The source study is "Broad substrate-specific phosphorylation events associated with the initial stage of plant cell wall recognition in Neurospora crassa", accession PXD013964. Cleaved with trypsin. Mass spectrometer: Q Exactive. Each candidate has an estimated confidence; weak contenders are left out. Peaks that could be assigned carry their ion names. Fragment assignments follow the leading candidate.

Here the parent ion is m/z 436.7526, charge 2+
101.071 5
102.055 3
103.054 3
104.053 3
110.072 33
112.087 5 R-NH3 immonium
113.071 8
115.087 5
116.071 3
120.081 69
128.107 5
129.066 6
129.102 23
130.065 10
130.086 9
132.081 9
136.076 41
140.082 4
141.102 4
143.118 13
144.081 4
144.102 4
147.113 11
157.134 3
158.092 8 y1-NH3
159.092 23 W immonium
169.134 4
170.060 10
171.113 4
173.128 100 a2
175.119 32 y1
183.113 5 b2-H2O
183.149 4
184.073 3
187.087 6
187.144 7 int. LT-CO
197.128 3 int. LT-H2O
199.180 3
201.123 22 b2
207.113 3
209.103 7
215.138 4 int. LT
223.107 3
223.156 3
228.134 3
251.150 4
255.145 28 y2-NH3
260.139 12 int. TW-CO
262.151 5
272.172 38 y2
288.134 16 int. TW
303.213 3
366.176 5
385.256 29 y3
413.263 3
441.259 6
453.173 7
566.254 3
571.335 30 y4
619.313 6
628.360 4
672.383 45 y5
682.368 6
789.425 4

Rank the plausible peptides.
SLTWIPR (very high)

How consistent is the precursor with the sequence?
The computed m/z is 436.7531; the error is therefore -1.1 ppm.

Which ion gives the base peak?
m/z 173.128: a2, the first 2 residues (SL), charge 1+, minus CO.

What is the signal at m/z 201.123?
m/z 201.123 is due to b2, that is, the first 2 residues (SL), charge 1+.